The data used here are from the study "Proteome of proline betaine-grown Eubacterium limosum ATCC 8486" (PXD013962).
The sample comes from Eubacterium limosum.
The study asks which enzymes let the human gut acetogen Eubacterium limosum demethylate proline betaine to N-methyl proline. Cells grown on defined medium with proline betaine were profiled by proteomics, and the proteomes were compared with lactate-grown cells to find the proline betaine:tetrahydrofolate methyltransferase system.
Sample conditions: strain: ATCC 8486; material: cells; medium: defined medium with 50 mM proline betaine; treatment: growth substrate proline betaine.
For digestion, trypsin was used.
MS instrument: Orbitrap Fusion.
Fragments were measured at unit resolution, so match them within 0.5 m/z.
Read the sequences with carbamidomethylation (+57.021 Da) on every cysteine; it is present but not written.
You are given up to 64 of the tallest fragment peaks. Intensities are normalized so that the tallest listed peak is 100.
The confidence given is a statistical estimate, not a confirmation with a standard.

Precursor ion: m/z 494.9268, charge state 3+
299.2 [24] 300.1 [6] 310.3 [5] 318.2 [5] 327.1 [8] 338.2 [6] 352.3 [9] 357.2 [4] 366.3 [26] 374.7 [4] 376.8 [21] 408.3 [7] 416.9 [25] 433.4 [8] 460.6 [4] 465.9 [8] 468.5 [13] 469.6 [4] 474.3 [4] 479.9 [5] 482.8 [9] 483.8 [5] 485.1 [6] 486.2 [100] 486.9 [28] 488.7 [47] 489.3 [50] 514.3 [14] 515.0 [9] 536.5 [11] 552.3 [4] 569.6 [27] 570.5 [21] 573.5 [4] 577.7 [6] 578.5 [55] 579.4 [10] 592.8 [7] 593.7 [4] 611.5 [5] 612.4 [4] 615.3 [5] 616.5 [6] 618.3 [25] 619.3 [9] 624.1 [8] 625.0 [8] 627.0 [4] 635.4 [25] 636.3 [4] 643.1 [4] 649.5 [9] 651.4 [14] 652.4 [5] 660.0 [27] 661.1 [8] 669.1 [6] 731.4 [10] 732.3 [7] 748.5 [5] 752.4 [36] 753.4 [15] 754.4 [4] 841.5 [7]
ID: NKPDYITYMPLK
Confidence: confident
Modified residues: none
Formula: C69H107N15O19S
Precursor error: -0.2 ppm
Matched intensity: 27%
Backbone bonds with an ion: 5 of 11
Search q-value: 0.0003
Measured neutral mass: 1481.759 Da
Annotation:
299.2 [24] [none] 300.1 [6] [none] 310.3 [5] [none] 318.2 [5] [none] 327.1 [8] [none] 338.2 [6] [none] 352.3 [9] [none] 357.2 [4] [y_3] 366.3 [26] [b_6++] 374.7 [4] [none] 376.8 [21] [y_6++] 408.3 [7] [none] 416.9 [25] [b_7++] 433.4 [8] [y_7++] 460.6 [4] [none] 465.9 [8] [none] 468.5 [13] [none] 469.6 [4] [none] 474.3 [4] [none] 479.9 [5] [none] 482.8 [9] [none] 483.8 [5] [none] 485.1 [6] [none] 486.2 [100] [none] 486.9 [28] [none] 488.7 [47] [none] 489.3 [50] [none] 514.3 [14] [none] 515.0 [9] [y_8++] 536.5 [11] [none] 552.3 [4] [none] 569.6 [27] [none] 570.5 [21] [none] 573.5 [4] [none] 577.7 [6] [none] 578.5 [55] [none] 579.4 [10] [none] 592.8 [7] [none] 593.7 [4] [none] 611.5 [5] [none] 612.4 [4] [none] 615.3 [5] [none] 616.5 [6] [none] 618.3 [25] [b_5] 619.3 [9] [b_5 iso1] 624.1 [8] [none] 625.0 [8] [none] 627.0 [4] [none] 635.4 [25] [none] 636.3 [4] [none] 643.1 [4] [none] 649.5 [9] [none] 651.4 [14] [y_5] 652.4 [5] [y_5 iso1] 660.0 [27] [b_11-H2O++] 661.1 [8] [none] 669.1 [6] [none] 731.4 [10] [b_6] 732.3 [7] [none] 748.5 [5] [none] 752.4 [36] [y_6] 753.4 [15] [y_6 iso1] 754.4 [4] [none] 841.5 [7] [none]